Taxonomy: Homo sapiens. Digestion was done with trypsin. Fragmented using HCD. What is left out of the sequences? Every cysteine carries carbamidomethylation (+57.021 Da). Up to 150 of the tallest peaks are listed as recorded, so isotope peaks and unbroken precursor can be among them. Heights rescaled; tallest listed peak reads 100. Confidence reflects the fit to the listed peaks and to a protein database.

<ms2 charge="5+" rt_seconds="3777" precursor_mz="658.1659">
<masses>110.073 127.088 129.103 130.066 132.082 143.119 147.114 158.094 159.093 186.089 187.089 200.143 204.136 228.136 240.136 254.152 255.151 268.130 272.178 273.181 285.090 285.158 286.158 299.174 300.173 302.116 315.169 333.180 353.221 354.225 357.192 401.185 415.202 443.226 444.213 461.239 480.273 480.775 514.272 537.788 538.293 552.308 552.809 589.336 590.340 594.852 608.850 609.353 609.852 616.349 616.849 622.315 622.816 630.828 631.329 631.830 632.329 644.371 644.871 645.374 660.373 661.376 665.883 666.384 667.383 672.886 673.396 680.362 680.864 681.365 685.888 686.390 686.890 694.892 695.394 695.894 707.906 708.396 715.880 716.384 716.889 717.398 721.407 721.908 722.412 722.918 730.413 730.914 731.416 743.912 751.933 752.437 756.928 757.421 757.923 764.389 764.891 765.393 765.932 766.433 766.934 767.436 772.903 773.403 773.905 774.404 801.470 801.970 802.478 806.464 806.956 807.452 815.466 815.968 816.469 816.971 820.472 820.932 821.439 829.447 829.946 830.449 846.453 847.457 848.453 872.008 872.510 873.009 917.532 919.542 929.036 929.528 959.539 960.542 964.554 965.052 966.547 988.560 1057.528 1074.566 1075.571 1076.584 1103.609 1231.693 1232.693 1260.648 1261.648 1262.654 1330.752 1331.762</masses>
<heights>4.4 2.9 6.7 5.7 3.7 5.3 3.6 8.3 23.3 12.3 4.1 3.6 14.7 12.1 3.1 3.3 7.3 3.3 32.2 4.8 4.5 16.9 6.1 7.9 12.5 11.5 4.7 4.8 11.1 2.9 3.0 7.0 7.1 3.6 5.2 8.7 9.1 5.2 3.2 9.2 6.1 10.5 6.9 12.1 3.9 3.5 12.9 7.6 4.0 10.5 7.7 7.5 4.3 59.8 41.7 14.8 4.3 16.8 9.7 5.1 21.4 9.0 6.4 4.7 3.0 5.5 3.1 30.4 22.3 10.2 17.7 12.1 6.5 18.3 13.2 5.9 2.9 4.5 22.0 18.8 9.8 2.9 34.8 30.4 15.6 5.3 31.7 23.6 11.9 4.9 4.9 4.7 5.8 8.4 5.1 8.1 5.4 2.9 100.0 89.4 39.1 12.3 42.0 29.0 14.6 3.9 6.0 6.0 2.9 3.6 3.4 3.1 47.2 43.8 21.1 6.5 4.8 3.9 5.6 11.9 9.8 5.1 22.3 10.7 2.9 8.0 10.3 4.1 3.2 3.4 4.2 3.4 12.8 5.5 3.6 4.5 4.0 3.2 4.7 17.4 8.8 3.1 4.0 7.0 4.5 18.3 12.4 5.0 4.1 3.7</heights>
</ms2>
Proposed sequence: WIGPEKGVVHLATAAVLNAVWDLWAKQEGK [99%]
Chemical formula: C154H236N40O40 | Monoisotopic mass: 3285.7663 Da | Precursor mass error: +8.2 ppm | Organism: Homo sapiens | Measured neutral mass: 3285.793 Da | Residues whose order the peaks leave open: W1-I2, P4-V9
Annotated peaks: 110.07 = immonium H | 129.10 = y1-H2O | 147.11 = y1 | 158.09 = internal NA-CO | 159.09 = immonium W | 186.09 = internal NA | 204.14 = y2 | 228.14 = internal LN | 272.18 = a2 | 273.18 = a2 isotope | 285.16 = internal NAV | 286.16 = internal VW | 299.17 = internal LNA | 300.17 = b2 | 302.12 = internal WD | 315.17 = y3-H2O | 333.18 = y3 | 357.19 = b3 | 401.19 = internal VWD | 415.20 = internal WDL | 443.23 = y4-H2O | 444.21 = y4-NH3 | 461.24 = y4 | 480.27 = y8 2+ | 480.78 = y8 2+ isotope | 514.27 = internal VWDL | 537.79 = y9 2+ | 538.29 = y9 2+ isotope | 552.31 = b10 2+ | 552.81 = b10 2+ isotope | 589.34 = y5 | 590.34 = y5 isotope | 608.85 = b11 2+ | 609.35 = b11 2+ isotope | 609.85 = b11 2+ 2nd isotope | 622.32 = y10-NH3 2+ | 622.82 = y10-NH3 2+ isotope | 630.83 = y10 2+ | 631.33 = y10 2+ isotope | 631.83 = y10 2+ 2nd isotope | 632.33 = y10 2+ 3rd isotope | 644.37 = b12 2+ | 644.87 = b12 2+ isotope | 645.37 = b12 2+ 2nd isotope | 660.37 = y6 | 661.38 = y6 isotope | 680.36 = y11 2+ | 680.86 = y11 2+ isotope | 681.37 = y11 2+ 2nd isotope | 685.89 = b13-H2O 2+ | 686.39 = b13-H2O 2+ isotope | 686.89 = b13-H2O 2+ 2nd isotope | 694.89 = b13 2+ | 695.39 = b13 2+ isotope | 695.89 = b13 2+ 2nd isotope | 715.88 = y12 2+ | 716.38 = y12 2+ isotope | 716.89 = y12 2+ 2nd isotope | 721.41 = b14-H2O 2+ | 721.91 = b14-H2O 2+ isotope | 722.41 = b14-H2O 2+ 2nd isotope | 722.92 = b14-H2O 2+ 3rd isotope | 730.41 = b14 2+ | 730.91 = b14 2+ isotope | 731.42 = b14 2+ 2nd isotope | 756.93 = b15-H2O 2+ | 757.42 = b15-NH3 2+ | 757.92 = b15-NH3 2+ isotope | 764.39 = y13-NH3 2+ | 764.89 = y13-NH3 2+ isotope | 765.39 = y13-NH3 2+ 2nd isotope | 765.93 = b15 2+ | 766.43 = b15 2+ isotope | 766.93 = b15 2+ 2nd isotope | 767.44 = b15 2+ 3rd isotope | 772.90 = y13 2+ | 773.40 = y13 2+ isotope | 773.91 = y13 2+ 2nd isotope | 774.40 = y13 2+ 3rd isotope | 806.46 = b16-H2O 2+ | 815.47 = b16 2+ | 815.97 = b16 2+ isotope | 816.47 = b16 2+ 2nd isotope | 816.97 = b16 2+ 3rd isotope | 820.93 = y14-NH3 2+ | 821.44 = y14-NH3 2+ isotope | 829.45 = y14 2+ | 829.95 = y14 2+ isotope | 830.45 = y14 2+ 2nd isotope | 846.45 = y7 | 847.46 = y7 isotope | 848.45 = y7 2nd isotope | 872.01 = b17 2+ | 872.51 = b17 2+ isotope | 873.01 = b17 2+ 2nd isotope | 929.04 = b18 2+ | 959.54 = y8 | 960.54 = y8 isotope | 964.55 = b19 2+ | 965.05 = b19 2+ isotope | 966.55 = b9 | 1074.57 = y9 | 1075.57 = y9 isotope | 1103.61 = b10 | 1260.65 = y10 | 1261.65 = y10 isotope | 1262.65 = y10 2nd isotope